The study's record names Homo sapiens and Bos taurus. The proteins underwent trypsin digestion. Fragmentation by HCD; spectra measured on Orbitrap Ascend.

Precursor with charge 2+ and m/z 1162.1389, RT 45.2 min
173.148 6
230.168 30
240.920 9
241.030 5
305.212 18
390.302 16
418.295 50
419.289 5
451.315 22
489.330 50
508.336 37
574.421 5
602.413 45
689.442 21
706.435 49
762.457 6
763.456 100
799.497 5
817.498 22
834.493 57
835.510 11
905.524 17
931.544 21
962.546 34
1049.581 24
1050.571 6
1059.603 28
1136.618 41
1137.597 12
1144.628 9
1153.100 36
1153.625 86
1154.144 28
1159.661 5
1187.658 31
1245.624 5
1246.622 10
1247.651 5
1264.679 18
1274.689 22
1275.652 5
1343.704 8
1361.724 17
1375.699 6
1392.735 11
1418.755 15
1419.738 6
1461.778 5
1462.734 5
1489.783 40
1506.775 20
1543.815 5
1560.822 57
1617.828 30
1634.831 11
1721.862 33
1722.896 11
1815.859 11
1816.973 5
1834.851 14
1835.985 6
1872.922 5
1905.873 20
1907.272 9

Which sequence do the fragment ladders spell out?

For the precursor at m/z 1162.1389 in charge state 2+, the neutral mass is 2322.263 Da.

y ladder, starting at 19.018 for water plus a proton, read from the C-terminus:
y1 451.315: +432.297 = K(+304.21)
y2 508.336: +57.021 = G
y4 706.435: +198.099 = perhaps P + T (order unknown)
y5 763.456: +57.021 = G
y6 834.493: +71.037 = A
y7 905.524: +71.031 = A
y8 962.546: +57.022 = G
y9 1049.581: +87.035 = S
y10 1136.618: +87.037 = S
y11 1264.679: +128.061 = Q
y12 1392.735: +128.056 = Q
y13 1506.775: +114.040 = N
y14 1634.831: +128.056 = Q
y15 1721.862: +87.031 = S
Going from the last y ion to the whole peptide (MH+): 601.41 = an open gap

b ladder from the N-terminus, baseline proton = 1.007:
b1 418.295: +417.288 = L/I with the terminal +304.21
b2 489.330: +71.035 = A
b3 602.413: +113.083 = L/I
b4 689.442: +87.029 = S
b5 817.498: +128.056 = Q
b6 931.544: +114.046 = N
b7 1059.603: +128.059 = Q
b8 1187.658: +128.055 = Q
b9 1274.689: +87.031 = S
b10 1361.724: +87.035 = S
b11 1418.755: +57.031 = G
b12 1489.783: +71.028 = A
b13 1560.822: +71.039 = A
b14 1617.828: +57.006 = G

Together the steps give [TMTpro]-LALSQNQQSSGAAG[198.099]GK[TMTpro], with each open stretch written as its mass. L is written for L/I.

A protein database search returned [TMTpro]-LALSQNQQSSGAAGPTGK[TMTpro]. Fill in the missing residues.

The gap of 198.099 is PT, calculated 198.100.
Calculated mass 2322.279 Da; observed 2322.263 Da.

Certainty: 0.99
Peak annotations: 305.212: cleaved tag; 390.302: a1; 418.295: b1; 451.315: y1; 489.330: b2; 508.336: y2; 574.421: a3; 602.413: b3; 689.442: b4; 706.435: y4; 763.456: y5; 799.497: b5-18; 817.498: b5; 834.493: y6; 905.524: y7; 931.544: b6; 962.546: y8; 1049.581: y9; 1059.603: b7; 1136.618: y10; 1153.625: precursor-17^2; 1159.661: a8; 1187.658: b8; 1247.651: y11-17; 1264.679: y11; 1274.689: b9; 1343.704: b10-18; 1361.724: b10; 1375.699: y12-17; 1392.735: y12; 1418.755: b11; 1461.778: a12; 1489.783: b12; 1506.775: y13; 1560.822: b13; 1617.828: b14; 1634.831: y14; 1721.862: y15